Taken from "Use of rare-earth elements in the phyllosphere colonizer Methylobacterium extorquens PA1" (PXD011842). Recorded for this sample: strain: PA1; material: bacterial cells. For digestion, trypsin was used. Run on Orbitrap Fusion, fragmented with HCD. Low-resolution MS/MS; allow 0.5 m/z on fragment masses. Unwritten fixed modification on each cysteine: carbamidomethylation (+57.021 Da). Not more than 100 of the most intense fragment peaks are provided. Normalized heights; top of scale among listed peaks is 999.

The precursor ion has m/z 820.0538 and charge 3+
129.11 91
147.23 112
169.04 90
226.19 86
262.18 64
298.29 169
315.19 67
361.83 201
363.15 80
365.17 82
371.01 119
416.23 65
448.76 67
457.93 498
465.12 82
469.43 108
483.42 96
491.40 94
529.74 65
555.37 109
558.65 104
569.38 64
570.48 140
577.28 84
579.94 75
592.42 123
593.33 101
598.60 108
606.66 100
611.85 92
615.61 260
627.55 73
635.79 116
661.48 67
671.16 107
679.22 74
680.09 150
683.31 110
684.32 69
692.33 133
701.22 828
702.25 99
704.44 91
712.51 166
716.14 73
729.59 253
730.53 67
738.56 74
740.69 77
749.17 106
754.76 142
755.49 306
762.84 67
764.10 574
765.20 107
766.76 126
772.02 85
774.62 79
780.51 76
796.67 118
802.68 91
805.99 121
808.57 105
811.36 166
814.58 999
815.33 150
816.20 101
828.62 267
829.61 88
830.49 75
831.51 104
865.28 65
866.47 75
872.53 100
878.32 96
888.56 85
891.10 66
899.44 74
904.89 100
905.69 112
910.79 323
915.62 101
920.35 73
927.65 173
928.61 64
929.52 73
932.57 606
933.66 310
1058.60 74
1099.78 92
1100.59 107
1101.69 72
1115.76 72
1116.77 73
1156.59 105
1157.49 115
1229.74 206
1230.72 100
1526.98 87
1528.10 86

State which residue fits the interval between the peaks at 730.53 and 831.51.
The separation is 100.98, consistent with threonine (T) at residue mass 101.05.

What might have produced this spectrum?
RGTPASCTTPAENGMVVHTQTDK
Probability: 0.99
Also possible: none

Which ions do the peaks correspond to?
147.23 → y1
262.18 → y2
298.29 → b3-NH3
315.19 → b3
483.42 → b5
491.40 → y4
558.65 → y10++
570.48 → b6
577.28 → y16+++
592.42 → y5
606.66 → b12-H2O++ or y11-H2O++
615.61 → y11++ or b12++
671.16 → y12-H2O++
680.09 → y12++
683.31 → y19+++
701.22 → b14++
712.51 → b7-H2O or y6-NH3
729.59 → y6
730.53 → b7
749.17 → y21+++
764.10 → y14++
766.76 → b15++
828.62 → y7
829.61 → y7 13C
831.51 → b8
865.28 → y16++
915.62 → b9-NH3
927.65 → y8
928.61 → y8 13C
932.57 → b9
933.66 → b9 13C
1058.60 → y9
1100.59 → b11
1101.69 → b11 13C
1115.76 → y10
1156.59 → b22++
1229.74 → y11 or b12
1526.98 → y14
1528.10 → y14 13C

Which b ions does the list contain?
b3, b5, b6, b7, b8, b9, b11, b14, b15 and b22.

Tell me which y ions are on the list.
y1, y2, y4, y5, y6, y7, y8, y9, y10, y12, y14, y16, y19 and y21.

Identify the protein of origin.
Formate dehydrogenase subunit alpha (BK022_05315, A0A1S1P3A3), residues 74 to 96.